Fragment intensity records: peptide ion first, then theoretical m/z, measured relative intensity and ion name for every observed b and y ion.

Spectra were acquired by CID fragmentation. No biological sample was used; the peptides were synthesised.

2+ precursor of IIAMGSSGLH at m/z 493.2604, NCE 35
227.175 <0.270> b2
298.213 <0.130> b3
326.182 <0.020> y3
380.176 <0.040> y8²⁺
413.214 <0.030> y4
429.253 <0.080> b4
436.718 <0.030> y9²⁺
500.246 <0.030> y5
557.268 <0.290> y6
573.307 <0.010> b6
688.308 <0.200> y7
759.345 <1.000> y8
872.429 <0.020> y9

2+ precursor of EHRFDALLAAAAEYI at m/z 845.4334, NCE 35
295.165 <0.060> y2
424.208 <0.020> y3
435.217 <0.050> b7²⁺
495.245 <0.030> y4
527.277 <0.040> b9²⁺
562.796 <0.130> b10²⁺
566.282 <0.050> y5
570.278 <0.010> b4
598.315 <0.190> b11²⁺
633.833 <0.140> b12²⁺
637.319 <0.050> y6
685.305 <0.060> b5
698.354 <1.000> b13²⁺
708.356 <0.050> y7
756.342 <0.050> b6
779.886 <0.770> b14²⁺
780.912 <0.140> y14²⁺
821.440 <0.040> y8
869.426 <0.070> b7
934.524 <0.010> y9
982.510 <0.130> b8
1005.562 <0.010> y10
1053.548 <0.120> b9
1124.585 <0.160> b10
1195.622 <0.120> b11
1266.659 <0.090> b12
1267.657 <0.060> y12
1395.702 <0.040> b13
1423.758 <0.020> y13

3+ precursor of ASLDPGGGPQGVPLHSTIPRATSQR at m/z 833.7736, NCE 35
387.187 <0.048> b4
655.305 <0.095> b8
732.408 <0.667> y13²⁺
781.942 <0.143> y14²⁺
810.452 <0.286> y15²⁺
815.448 <0.095> y7
923.008 <0.381> y17²⁺
951.519 <0.191> y18²⁺
980.030 <0.143> y19²⁺
1008.540 <0.143> y20²⁺
1036.506 <0.143> b12
1057.067 <1.000> y21²⁺
1114.580 <0.095> y22²⁺

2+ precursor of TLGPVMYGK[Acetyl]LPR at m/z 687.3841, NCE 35
215.139 <0.010> b2
272.172 <0.160> y2
385.256 <0.140> y3
453.747 <0.010> y7²⁺
468.282 <0.040> b5
503.281 <0.020> y8²⁺
551.807 <0.380> y9²⁺
555.361 <0.060> y4
580.318 <1.000> y10²⁺
599.322 <0.100> b6
600.328 <0.010> b11²⁺
612.383 <0.440> y5
636.860 <0.030> y11²⁺
762.385 <0.090> b7
775.446 <0.570> y6
819.407 <0.020> b8
906.487 <0.360> y7
989.512 <0.060> b9
1005.555 <0.040> y8
1102.608 <0.180> y9
1159.629 <0.220> y10

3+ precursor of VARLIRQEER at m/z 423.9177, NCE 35
171.113 <0.030> b2
175.119 <0.270> y1
304.162 <0.720> y2
327.214 <0.070> b3
355.245 <0.240> b6²⁺
359.186 <0.050> y5²⁺
415.728 <0.120> y6²⁺
433.204 <0.070> y3
440.298 <0.060> b4
472.270 <0.190> y7²⁺
483.796 <1.000> b8²⁺
548.317 <0.490> b9²⁺
550.320 <0.020> y8²⁺
553.382 <0.100> b5
561.263 <0.180> y4
585.839 <0.020> y9²⁺
709.483 <0.020> b6

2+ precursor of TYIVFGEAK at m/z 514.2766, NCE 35
218.150 <0.030> y2
265.118 <0.500> b2
347.193 <0.010> y3
378.202 <0.250> b3
382.221 <0.030> y7²⁺
404.214 <0.120> y4
477.271 <0.110> b4
551.282 <0.270> y5
624.339 <0.050> b5
650.351 <0.480> y6
763.435 <1.000> y7
810.403 <0.020> b7

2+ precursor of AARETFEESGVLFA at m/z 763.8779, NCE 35
237.123 <0.080> y2
299.183 <0.020> b3
350.207 <0.080> y3
428.225 <0.020> b4
506.297 <0.020> y5
529.273 <0.030> b5
539.744 <0.040> b10²⁺
589.278 <0.420> b11²⁺
593.329 <0.060> y6
645.820 <0.830> b12²⁺
676.341 <0.080> b6
692.841 <0.040> y12²⁺
719.354 <1.000> b13²⁺
722.372 <0.070> y7
728.359 <0.050> y13²⁺
805.384 <0.090> b7
851.415 <0.030> y8
934.427 <0.130> b8
998.483 <0.020> y9
1021.458 <0.070> b9
1078.480 <0.060> b10
1177.548 <0.470> b11
1290.632 <0.410> b12

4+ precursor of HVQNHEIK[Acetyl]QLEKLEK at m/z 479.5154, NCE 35
147.113 <0.100> y1
195.123 <0.060> y3²⁺
237.135 <0.230> b2
240.122 <0.040> b4²⁺
259.171 <0.060> y4²⁺
276.155 <0.050> y2
286.812 <0.050> b7³⁺
308.651 <0.460> b5²⁺
323.692 <0.020> y5²⁺
343.514 <0.100> b8³⁺
353.213 <0.030> y8³⁺
373.172 <0.690> b6²⁺
380.234 <0.100> y6²⁺
386.200 <0.100> b9³⁺
389.239 <0.140> y3
390.908 <0.030> y9³⁺
423.895 <0.020> b10³⁺
429.714 <0.150> b7²⁺
433.922 <0.020> y10³⁺
444.263 <0.020> y7²⁺
509.607 <0.040> b12³⁺
514.767 <0.280> b8²⁺
517.334 <0.150> y4
529.316 <0.240> y8²⁺
547.302 <0.190> b13³⁺
560.309 <0.120> y13³⁺
578.797 <0.350> b9²⁺
585.858 <0.650> y9²⁺
590.316 <0.680> b14³⁺
593.332 <0.470> y14³⁺
616.295 <0.090> b5
635.339 <0.190> b10²⁺
646.377 <0.270> y5
650.380 <1.000> y10²⁺
699.860 <0.430> b11²⁺
718.909 <0.040> y11²⁺
745.338 <0.030> b6
759.461 <0.140> y6
763.907 <0.090> b12²⁺
775.930 <0.050> y12²⁺
820.449 <0.100> b13²⁺
858.422 <0.040> b7
887.520 <0.040> y7
1028.527 <0.020> b8
1057.625 <0.010> y8

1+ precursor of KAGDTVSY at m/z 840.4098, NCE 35
257.161 <0.020> b3
269.113 <0.020> y2
368.182 <0.020> y3
372.188 <0.460> b4
469.229 <0.020> y4
473.235 <0.100> b5
572.304 <1.000> b6
641.278 <0.230> y6
659.336 <0.630> b7
712.315 <0.120> y7

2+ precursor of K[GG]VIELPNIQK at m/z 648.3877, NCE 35
275.171 <0.040> y2
342.214 <0.260> b2
356.721 <0.020> y6²⁺
388.255 <0.020> y3
454.764 <0.010> b7²⁺
455.298 <0.400> b3
502.298 <0.030> y4
511.306 <0.010> b8²⁺
575.335 <0.010> b9²⁺
584.340 <0.150> b4
599.351 <0.640> y5
697.424 <0.360> b5
712.435 <0.300> y6
794.477 <0.010> b6
841.478 <0.580> y7
908.520 <0.040> b7
954.562 <1.000> y8
1021.604 <0.110> b8
1053.630 <0.050> y9
1149.663 <0.060> b9